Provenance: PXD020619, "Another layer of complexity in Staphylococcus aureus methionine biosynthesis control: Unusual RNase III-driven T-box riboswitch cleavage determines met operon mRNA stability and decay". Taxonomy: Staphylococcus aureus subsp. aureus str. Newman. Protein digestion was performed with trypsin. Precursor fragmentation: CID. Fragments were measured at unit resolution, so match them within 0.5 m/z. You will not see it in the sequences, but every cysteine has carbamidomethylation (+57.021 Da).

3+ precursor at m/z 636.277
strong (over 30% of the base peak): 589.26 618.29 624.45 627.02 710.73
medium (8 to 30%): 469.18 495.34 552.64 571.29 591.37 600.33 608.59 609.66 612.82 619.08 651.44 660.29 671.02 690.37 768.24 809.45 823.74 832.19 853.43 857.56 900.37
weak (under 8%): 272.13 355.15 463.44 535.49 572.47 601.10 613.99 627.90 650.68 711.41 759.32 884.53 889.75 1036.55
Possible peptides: {"QDQDTTNDK[+8.0142]YTGMESR[+10.0083]": "99%"}
Modifications: a heavy SILAC label on K9 and a heavy SILAC label on R16 | Bonds covered: 9 of 15 | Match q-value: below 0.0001 | Protein match: Oligopeptidase F (NWMN_0870, A0A0H3KBV6)
Labelled peaks:
y2 272.13
b3-NH3 355.15
b4-H2O 469.18
y8++ 495.34
y9++ 552.64
y5-H2O or b5-NH3 571.29
y5 589.26
b10-H2O++ 600.33
b10++ or y10++ 609.66
y6 690.37
y12++ 710.73
y13-H2O++ 759.32
y13++ 768.24
b14-H2O++ 809.45
y7 853.43
y15++ 889.75
b8-H2O 900.37
b9-H2O 1036.55